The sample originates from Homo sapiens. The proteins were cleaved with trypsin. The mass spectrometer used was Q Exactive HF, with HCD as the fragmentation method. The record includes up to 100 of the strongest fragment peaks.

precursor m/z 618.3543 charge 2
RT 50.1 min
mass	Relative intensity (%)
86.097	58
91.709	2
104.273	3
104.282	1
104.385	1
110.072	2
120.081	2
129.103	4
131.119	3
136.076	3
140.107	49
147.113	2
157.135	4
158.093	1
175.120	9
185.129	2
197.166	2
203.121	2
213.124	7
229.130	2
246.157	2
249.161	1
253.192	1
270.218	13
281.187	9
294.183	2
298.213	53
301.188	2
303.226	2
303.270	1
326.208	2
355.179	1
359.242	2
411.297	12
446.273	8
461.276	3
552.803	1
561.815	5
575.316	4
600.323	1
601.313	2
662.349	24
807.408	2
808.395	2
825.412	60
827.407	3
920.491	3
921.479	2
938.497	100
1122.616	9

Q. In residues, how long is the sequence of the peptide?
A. The peptide is 10 residues long.

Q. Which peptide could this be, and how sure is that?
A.
* IK(prop)LYSESLAR 0.90

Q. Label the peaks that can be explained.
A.
175.120	y1
246.157	y2
359.242	y3
446.273	y4
575.316	y5
662.349	y6
825.412	y7
938.497	y8
1122.616	y9
561.815	y9^2
298.213	b2
411.297	b3
158.093	y1-17
229.130	y2-17
807.408	y7-18
920.491	y8-18
921.479	y8-17
552.803	y9-18^2
281.187	b2-17
270.218	a2
157.135	int(LA-28)
185.129	int(LA)
461.276	int(K(prop)LY)
86.097	Imm-L/I
136.076	Imm-Y